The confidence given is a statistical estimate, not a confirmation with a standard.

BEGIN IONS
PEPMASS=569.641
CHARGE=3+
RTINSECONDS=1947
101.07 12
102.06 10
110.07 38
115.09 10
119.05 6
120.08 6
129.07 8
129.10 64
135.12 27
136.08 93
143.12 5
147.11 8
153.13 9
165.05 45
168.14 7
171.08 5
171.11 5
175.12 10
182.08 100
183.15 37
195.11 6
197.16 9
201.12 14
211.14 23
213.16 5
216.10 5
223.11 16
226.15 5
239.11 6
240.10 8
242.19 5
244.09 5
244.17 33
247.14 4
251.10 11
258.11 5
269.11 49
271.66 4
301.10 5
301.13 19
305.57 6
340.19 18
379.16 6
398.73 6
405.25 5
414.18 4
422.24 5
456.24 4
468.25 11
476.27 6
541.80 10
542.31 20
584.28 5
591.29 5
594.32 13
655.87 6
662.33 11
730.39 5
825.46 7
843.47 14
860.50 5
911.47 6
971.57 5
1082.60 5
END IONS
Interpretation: KIYHTSIKPLEQSY, 0.99
Modifications: none
Intensity explained: 59%
Backbone bonds with an ion: 9 of 13
Neutral mass: 1705.901 Da
Order not shown by the fragments: K1-I2, T5-S6, P9-E11
Ion assignments: 101.07 -> imm(Q) | 102.06 -> imm(E) | 110.07 -> imm(H) | 136.08 -> imm(Y) | 182.08 -> y1 | 183.15 -> int. PL-CO | 201.12 -> int. SI | 211.14 -> int. PL | 216.10 -> int. QS | 226.15 -> int. KP | 239.11 -> int. HT | 240.10 -> int. EQ-H2O | 242.19 -> b2 | 251.10 -> y2-H2O | 258.11 -> int. EQ | 269.11 -> y2 | 271.66 -> b4²⁺ | 301.13 -> int. YH | 340.19 -> int. PLE | 379.16 -> y3-H2O | 405.25 -> b3 | 422.24 -> b7²⁺ | 468.25 -> int. PLEQ | 542.31 -> b4 | 655.87 -> b11²⁺ | 730.39 -> b6 | 825.46 -> b7-H2O | 843.47 -> b7 | 971.57 -> b8

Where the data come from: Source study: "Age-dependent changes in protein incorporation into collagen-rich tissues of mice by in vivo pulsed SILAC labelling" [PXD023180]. The biological material was derived from Mus musculus. Bone/cartilage: DTT/IAA, 4 M GuHCl, trypsin; plasma and cryomilled skin: urea/SDS extraction, methanol/chloroform precipitation, trypsin; C18 SPE. Nano-LC (50 cm EASY-Spray, 60 min gradient) on Orbitrap Fusion Lumos or Q Exactive HF. Protease: trypsin. Acquired with HCD fragmentation.